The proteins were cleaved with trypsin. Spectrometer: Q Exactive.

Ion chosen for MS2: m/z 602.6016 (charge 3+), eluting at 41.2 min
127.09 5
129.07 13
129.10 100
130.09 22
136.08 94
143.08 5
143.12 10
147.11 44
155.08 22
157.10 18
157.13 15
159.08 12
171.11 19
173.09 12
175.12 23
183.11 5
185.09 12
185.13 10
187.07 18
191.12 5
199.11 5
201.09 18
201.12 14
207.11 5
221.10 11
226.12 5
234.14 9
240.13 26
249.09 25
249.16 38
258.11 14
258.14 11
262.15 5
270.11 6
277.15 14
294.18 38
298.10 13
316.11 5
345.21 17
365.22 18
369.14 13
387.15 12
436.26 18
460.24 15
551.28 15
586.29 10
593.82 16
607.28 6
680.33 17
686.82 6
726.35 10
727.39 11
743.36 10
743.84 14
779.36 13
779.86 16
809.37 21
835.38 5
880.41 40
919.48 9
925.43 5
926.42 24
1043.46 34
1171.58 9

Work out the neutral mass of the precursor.
1804.783 Da, where the mass equals 3 times (m/z − 1.00728).

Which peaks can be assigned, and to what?
147.11 y1 +K, 294.18 y2 +F, 365.22 y3 +A, 183.11 y3^2, 436.26 y4 +A, 551.28 y5 +D, 680.33 y6 +E, 809.37 y7 +E, 880.41 y8 +A, 1043.46 y9 +Y, 586.29 y10^2 +K, 743.84 y13^2 +DAE, 779.36 y14^2 +A, 249.09 b2 +M[Oxidation]T, 129.10 y1-H2O, 130.09 y1-NH3, 277.15 y2-NH3, 185.09 b2-CH4SO, 221.10 a2, 143.08 int(AA), 155.08 int(TA-H2O), 159.08 int(AD-CO), 173.09 int(TA), 187.07 int(AD), 201.09 int(AE), 240.13 int(EK-H2O), 258.11 int(ADA), 258.14 int(EK), 298.10 int(DAE-H2O), 316.11 int(DAE), 387.15 int(ADAE), 136.08 Imm-Y, 779.86 y14^2+i

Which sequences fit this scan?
{"M[Oxidation]TADAEKYAEEDAAFK": "99%"}